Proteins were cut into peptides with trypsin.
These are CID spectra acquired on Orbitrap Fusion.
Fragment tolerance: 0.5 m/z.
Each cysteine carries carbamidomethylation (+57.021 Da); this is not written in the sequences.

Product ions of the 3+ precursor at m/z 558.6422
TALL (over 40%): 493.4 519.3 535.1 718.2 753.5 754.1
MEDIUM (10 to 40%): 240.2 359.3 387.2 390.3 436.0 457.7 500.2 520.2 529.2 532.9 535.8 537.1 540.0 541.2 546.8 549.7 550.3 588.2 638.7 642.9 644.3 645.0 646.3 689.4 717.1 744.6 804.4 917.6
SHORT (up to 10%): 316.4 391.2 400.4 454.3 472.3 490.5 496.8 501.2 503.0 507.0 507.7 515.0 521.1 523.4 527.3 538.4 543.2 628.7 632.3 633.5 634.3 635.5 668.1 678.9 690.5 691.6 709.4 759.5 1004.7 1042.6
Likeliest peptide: APAFLKELDGLETNR, 0.99
Mods: none
Formula: C74H120N20O24
Monoisotopic mass: 1672.8784 Da
Explained intensity: 56%
Bond coverage: 11 of 14
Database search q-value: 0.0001
Neutral mass: 1672.905 Da
Order not fixed by the main ion series: K6-E7, T13-R15
What each peak is: y14^3 at 535.1, y4 at 519.3, y13^2 at 753.5, y12^2 at 718.2, b9^2 at 493.4, y3 at 390.3, y6 at 689.4, y11^2 at 644.3, y4+i at 520.2, y13-18^2 at 744.6, b5 at 500.2, b12^2 at 642.9, b4 at 387.2, y8 at 917.6, a4 at 359.3, y7 at 804.4, y10^2 at 588.2, b8^2 at 436.0, b3 at 240.2, y6+i at 690.5, y3+i at 391.2, b10 at 1042.6, y9-18^2 at 515.0, y5 at 632.3, y13^3 at 503.0